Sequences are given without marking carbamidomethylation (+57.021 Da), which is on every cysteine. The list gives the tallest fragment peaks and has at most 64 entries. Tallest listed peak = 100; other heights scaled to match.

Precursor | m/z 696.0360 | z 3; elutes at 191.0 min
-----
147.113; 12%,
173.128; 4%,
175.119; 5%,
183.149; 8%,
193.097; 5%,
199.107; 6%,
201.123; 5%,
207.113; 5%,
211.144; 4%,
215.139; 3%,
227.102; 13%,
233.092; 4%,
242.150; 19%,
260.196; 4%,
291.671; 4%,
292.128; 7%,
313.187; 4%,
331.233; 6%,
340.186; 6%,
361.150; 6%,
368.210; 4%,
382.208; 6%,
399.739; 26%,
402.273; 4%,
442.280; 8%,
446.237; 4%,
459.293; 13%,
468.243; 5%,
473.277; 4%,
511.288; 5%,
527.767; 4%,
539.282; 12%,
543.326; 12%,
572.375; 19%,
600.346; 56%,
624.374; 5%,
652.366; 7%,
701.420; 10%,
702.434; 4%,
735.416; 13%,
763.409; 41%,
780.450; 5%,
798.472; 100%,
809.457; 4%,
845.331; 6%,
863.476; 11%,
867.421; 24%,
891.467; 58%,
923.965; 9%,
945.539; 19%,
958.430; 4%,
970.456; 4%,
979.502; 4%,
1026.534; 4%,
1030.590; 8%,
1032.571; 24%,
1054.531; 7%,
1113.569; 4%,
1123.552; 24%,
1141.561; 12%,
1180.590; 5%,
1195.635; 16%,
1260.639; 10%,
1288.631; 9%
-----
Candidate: RTLATGYQYSFPELGAALK (near certain)
Modified residues: none; Chemical formula: C96H148N24O28; Intensity explained: 81%; Bond coverage: 15 of 18; Protein: Epimerase family protein SDR39U1 (SDR39U1, Q9NRG7)
Ion assignments: 147.113: y1, 260.196: y2, 331.233: y3, 402.273: y4, 459.293: y5, 572.375: y6, 701.420: y7, 798.472: y8, 399.739: y8²⁺, 945.539: y9, 473.277: y9²⁺, 1032.571: y10, 1195.635: y11, 442.280: b4, 543.326: b5, 600.346: b6, 763.409: b7, 382.208: b7²⁺, 891.467: b8, 446.237: b8²⁺, 1054.531: b9, 527.767: b9²⁺, 1141.561: b10, 1288.631: b11, 291.671: b6-H2O²⁺, 1123.552: b10-H2O, 735.416: a7, 863.476: a8, 1026.534: a9, 1113.569: a10, 1260.639: a11, 199.107: internal PE-CO, 215.139: internal TL, 227.102: internal PE, 242.150: internal LGA, 292.128: internal YQ, 313.187: internal LGAA, 340.186: internal PEL, 468.243: internal PELGA, 539.282: internal PELGAA

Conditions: The origin of the sample is Homo sapiens. Sample conditions: material: high-grade serous ovarian tumour tissue; clinical group: high-grade serous ovarian cancer. Fragmentation technique: HCD.